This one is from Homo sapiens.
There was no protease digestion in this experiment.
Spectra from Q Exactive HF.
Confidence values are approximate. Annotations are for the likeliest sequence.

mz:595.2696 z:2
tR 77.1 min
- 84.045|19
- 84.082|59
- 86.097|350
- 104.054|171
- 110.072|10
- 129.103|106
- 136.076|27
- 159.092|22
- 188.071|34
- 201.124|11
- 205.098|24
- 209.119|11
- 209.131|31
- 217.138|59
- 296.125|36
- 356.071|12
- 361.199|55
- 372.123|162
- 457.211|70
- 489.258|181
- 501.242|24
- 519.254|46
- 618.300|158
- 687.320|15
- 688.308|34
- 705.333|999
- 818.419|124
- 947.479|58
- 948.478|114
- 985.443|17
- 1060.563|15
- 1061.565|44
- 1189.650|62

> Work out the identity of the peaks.
205.098 (y1+ +W), 361.199 (y2+ +R), 489.258 (y3+ +Q), 618.300 (y4+ +E), 705.333 (y5+ +S), 818.419 (y6+ +I), 372.123 (b3+ +[Gln->pyro-Glu]-QEM), 985.443 (b8+), 687.320 (y5-H2O+), 688.308 (y5-NH3+), 84.045 (a1+), 201.124 (internal IS), 501.242 (internal SEQR), 86.097 (imm L/I), 104.054 (imm M), 159.092 (imm W)

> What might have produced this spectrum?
{"[Gln->pyro-Glu]-QEMISEQRW": 0.99}

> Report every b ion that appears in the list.
b3 and b8.

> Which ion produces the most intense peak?
The peak at m/z 705.333 is the ion y5+, which here means the last 5 residues (SEQRW), charge 1+.

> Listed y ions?
y1, y2, y3, y4, y5 and y6.

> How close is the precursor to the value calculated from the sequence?
The theoretical value, m/z 595.2690, yields a relative error of +1.1 ppm.